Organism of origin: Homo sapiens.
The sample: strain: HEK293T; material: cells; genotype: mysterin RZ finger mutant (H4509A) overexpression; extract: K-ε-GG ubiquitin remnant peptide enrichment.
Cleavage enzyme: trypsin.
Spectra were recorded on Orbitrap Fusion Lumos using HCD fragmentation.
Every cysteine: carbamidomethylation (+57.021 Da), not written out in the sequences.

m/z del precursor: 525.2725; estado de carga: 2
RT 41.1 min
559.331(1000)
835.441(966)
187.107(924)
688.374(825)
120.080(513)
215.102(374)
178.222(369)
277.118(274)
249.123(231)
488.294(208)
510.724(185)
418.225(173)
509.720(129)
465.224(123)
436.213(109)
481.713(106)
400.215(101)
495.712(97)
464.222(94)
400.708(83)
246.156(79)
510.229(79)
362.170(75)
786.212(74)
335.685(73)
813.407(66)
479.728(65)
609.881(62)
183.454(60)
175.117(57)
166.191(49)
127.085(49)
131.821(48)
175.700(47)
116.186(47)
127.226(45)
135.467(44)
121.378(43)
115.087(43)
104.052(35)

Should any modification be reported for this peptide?
Yes, as follows: a diglycine remnant of ubiquitin on K6.

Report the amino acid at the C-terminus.
R, that is, arginine.

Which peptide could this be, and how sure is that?
DVFEAK[GG]AR 0.99

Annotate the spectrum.
120.080: F immonium | 175.117: y1 | 187.107: a2 | 215.102: b2 | 246.156: y2 | 249.123: internal FE-CO | 277.118: internal FE | 335.685: y5-H2O^2+ | 362.170: b3 | 418.225: y6^2+ | 488.294: y3 | 559.331: y4 | 688.374: y5 | 835.441: y6

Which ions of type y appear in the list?
y1, y2, y3, y4, y5 and y6.